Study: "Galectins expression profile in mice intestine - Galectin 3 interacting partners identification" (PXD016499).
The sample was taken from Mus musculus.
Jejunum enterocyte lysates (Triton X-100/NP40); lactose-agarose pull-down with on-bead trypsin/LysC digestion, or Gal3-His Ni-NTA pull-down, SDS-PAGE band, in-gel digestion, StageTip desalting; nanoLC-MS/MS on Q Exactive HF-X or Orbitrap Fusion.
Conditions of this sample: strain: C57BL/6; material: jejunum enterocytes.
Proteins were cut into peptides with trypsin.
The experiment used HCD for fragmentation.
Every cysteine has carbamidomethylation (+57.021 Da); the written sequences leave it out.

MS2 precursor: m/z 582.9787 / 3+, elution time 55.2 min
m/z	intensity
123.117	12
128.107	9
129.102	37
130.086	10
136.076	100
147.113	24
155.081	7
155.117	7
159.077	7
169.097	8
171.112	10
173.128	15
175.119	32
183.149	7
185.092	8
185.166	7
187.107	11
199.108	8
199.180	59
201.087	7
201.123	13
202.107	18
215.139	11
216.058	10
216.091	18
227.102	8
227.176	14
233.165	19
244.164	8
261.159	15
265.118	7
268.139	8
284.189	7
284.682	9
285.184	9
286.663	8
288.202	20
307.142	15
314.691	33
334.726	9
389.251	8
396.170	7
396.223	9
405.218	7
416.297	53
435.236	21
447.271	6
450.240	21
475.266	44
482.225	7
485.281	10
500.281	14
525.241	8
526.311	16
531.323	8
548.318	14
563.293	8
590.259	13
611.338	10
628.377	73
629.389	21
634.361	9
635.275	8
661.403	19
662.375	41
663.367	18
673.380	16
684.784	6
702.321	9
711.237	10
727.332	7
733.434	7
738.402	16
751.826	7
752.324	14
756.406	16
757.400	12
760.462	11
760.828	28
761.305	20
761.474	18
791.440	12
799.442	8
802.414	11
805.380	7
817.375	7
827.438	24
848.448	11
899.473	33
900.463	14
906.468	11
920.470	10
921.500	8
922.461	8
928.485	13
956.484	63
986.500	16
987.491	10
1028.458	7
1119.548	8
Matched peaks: 175.119 (y1), 288.202 (y2), 389.251 (y3), 526.311 (y4), 673.380 (y5), 802.414 (y6), 899.473 (y7), 450.240 (y7(2+)), 986.500 (y8), 268.139 (b2), 563.293 (b5), 848.448 (b8), 928.485 (b9-NH3)
Interpretation: (pyro)-QRPPTVVSPEFHTLR 90%
Modified residues: cyclisation to pyroglutamate on the N-terminus; Chemical formula: C79H123N23O22; Precursor mass error: -4.0 ppm; Cleavages seen: 10 of 14; Protein: Protein Hook homolog 2 (Hook2, Q7TMK6); Residues: 616-630; Taxon: Mus musculus; Precursor neutral mass: 1745.914 Da; Stretches of unproven order: Q1-R2, P3-T5